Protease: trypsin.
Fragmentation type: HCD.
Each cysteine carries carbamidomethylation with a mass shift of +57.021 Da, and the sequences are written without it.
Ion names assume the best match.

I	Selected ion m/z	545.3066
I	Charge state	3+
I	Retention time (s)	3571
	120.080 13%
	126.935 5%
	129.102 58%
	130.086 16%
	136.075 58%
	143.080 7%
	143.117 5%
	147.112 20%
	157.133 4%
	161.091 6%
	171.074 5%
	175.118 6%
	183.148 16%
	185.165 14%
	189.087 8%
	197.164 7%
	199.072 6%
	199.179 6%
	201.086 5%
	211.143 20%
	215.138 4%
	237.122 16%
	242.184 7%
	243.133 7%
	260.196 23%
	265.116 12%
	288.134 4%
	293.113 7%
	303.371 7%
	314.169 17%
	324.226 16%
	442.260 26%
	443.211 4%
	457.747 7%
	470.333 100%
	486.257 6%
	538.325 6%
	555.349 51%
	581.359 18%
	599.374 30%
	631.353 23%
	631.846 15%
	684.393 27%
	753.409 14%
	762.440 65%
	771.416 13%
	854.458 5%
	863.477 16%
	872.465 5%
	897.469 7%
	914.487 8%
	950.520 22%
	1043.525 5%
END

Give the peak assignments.
147.112 y1 +K, 260.196 y2 +L, 470.333 y4 +PL, 599.374 y5 +E, 762.440 y6 +Y, 863.477 y7 +T, 950.520 y8 +S, 753.409 y13++, 242.184 b2 +KL, 442.260 b4 +EA, 555.349 b5 +L, 684.393 b6 +E, 771.416 b7 +S, 872.465 b8 +T, 129.102 y1-H2O, 130.086 y1-NH3, 581.359 y5-H2O, 538.325 b5-NH3, 854.458 b8-H2O, 161.091 int(ST-CO), 171.074 int(ST-H2O), 183.148 int(PL-CO), 189.087 int(ST), 201.086 int(EA), 211.143 int(PL), 215.138 int(LE-CO), 237.122 int(TY-CO), 243.133 int(LE), 265.116 int(TY), 293.113 int(YE), 314.169 int(LEA), 324.226 int(PLL), 443.211 int(EALE), 136.075 Y immonium

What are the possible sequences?
KLEALESTYEPLLK
ID confidence: 99%
Other contenders: n/a